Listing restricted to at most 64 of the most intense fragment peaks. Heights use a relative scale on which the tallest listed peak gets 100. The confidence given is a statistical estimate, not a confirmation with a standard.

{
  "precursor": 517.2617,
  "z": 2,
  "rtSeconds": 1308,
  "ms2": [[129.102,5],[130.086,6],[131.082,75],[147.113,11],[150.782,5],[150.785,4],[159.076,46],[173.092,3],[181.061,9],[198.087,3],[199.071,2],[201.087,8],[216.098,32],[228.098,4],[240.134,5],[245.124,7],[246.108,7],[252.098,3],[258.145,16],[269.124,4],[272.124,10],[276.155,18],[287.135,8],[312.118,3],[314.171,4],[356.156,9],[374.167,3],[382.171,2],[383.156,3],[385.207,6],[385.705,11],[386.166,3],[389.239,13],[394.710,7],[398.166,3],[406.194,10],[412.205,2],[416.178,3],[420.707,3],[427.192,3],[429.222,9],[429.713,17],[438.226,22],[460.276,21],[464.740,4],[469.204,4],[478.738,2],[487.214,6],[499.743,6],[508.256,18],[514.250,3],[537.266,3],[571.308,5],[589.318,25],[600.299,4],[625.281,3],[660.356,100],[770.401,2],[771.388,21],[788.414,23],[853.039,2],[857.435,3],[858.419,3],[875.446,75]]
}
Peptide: SASQAEAIEK (99%)
PTMs: none
Chemical formula: C42H72N12O18
Monoisotopic mass: 1032.5088 Da
Error: +0.1 ppm
Matched intensity: 87%
Backbone bonds with an ion: 8 of 9
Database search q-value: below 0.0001
Stretches of unproven order: S1-A2
What each peak is: 147.11 = y1, 276.16 = y2, 389.24 = y3, 460.28 = y4, 589.32 = y5, 660.36 = y6, 788.41 = y7, 394.71 = y7++, 875.45 = y8, 438.23 = y8++, 159.08 = b2, 246.11 = b3, 374.17 = b4, 129.10 = y1-H2O, 130.09 = y1-NH3, 258.15 = y2-H2O, 571.31 = y5-H2O, 770.40 = y7-H2O, 771.39 = y7-NH3, 385.71 = y7-H2O++, 857.44 = y8-H2O, 858.42 = y8-NH3, 429.22 = y8-H2O++, 429.71 = y8-NH3++, 464.74 = y9-H2O++, 228.10 = b3-H2O, 356.16 = b4-H2O, 427.19 = b5-H2O, 131.08 = a2, 508.26 = parent-H2O++, 173.09 = internal AE-CO, 198.09 = internal SQ-H2O, 201.09 = internal AE, 216.10 = internal SQ, 269.12 = internal ASQ-H2O, 272.12 = internal AEA, 287.14 = internal ASQ, 314.17 = internal EAI, 385.21 = internal AEAI, 416.18 = internal SQAE

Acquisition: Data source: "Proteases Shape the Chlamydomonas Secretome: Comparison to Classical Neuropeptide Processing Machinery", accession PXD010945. The material is from Chlamydomonas reinhardtii. Conditions of this sample: material: soluble secretome of mating gametes; extract: SDS-PAGE gel slice, tryptic digest. The digestion used trypsin. The data come from Orbitrap Fusion.